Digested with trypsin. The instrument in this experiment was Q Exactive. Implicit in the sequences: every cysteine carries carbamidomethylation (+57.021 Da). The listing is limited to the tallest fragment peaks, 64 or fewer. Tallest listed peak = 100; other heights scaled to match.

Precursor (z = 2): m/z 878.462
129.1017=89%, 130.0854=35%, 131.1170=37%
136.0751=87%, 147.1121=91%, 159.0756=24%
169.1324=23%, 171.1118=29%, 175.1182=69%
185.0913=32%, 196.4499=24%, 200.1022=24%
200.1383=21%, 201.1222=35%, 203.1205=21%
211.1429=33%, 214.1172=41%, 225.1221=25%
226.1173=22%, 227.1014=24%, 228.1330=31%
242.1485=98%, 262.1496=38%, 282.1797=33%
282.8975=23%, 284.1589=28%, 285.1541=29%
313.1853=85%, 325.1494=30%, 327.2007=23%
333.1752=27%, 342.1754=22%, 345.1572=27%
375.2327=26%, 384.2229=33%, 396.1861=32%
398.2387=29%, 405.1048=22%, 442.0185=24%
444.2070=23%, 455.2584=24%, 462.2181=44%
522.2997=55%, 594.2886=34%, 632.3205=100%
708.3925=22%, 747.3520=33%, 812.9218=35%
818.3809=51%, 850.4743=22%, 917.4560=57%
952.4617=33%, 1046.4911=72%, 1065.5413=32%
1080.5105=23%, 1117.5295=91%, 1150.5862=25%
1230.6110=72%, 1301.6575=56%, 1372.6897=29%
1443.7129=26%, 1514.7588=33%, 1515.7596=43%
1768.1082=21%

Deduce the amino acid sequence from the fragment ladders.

The precursor's neutral mass is 1754.909 Da, given m/z 878.462 and charge 2+.

The y-ion series, read from the C-terminus, with a start of 19.018 (water plus a proton):
y1 147.1121: +128.0943 = K
y 333.1752: +186.0631 = a gap, perhaps W, or A + D, or E + G
y 462.2181: +129.0429 = E
y 632.3205: +170.1024 = a gap, perhaps A + V, or G + L/I
y 747.3520: +115.0315 = maybe D
y 818.3809: +71.0289 = A
y 917.4560: +99.0751 = V
y 1046.4911: +129.0351 = E
y 1117.5295: +71.0384 = A
y 1230.6110: +113.0815 = L/I
y 1301.6575: +71.0465 = A
y 1372.6897: +71.0322 = A
y 1443.7129: +71.0232 = A
y 1514.7588: +71.0459 = A
Delta mass, final y ion to intact peptide (MH+): 241.16 = a gap, perhaps L/I + Q

From a start of one proton (1.007), the b ions read from the N-terminal end:
b2 242.1485: +241.1412 = a gap, perhaps L/I + Q
b3 313.1853: +71.0368 = A
b4 384.2229: +71.0376 = A
b5 455.2584: +71.0355 = A

So far the sequence reads [241.1412]AAAALAEVA[115.0315][170.1024]E[186.0631]K, with masses in place of the unread parts. Read L as L or I.

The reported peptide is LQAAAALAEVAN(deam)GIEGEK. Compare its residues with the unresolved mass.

241.1412 = LQ (calculated 241.143)
115.0315 = N(deam) (calculated 115.027)
170.1024 = GI (calculated 170.106)
186.0631 = GE (calculated 186.064)
The peptide's calculated mass is 1754.905 Da.

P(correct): 0.99
Matched peaks: 632.32 y6, 242.15 b2, 1117.53 y11, 147.11 y1, 129.10 y1-H2O, 313.19 b3, 1230.61 y12, 1046.49 y10, 917.46 y9, 1301.66 y13, 818.38 y8, 462.22 y4, 1515.76 y16 isotope, 214.12 internal-AAA, 130.09 y1-NH3, 747.35 y7, 1514.76 y16, 384.22 b4, 285.15 internal-AAAA, 171.11 internal-VA, 1372.69 y14, 333.18 y3, 1443.71 y15, 225.12 b2-NH3, 200.10 internal-QA, 455.26 b5, 327.20 internal-AAAL, 444.21 y4-H2O, 342.18 internal-QAAA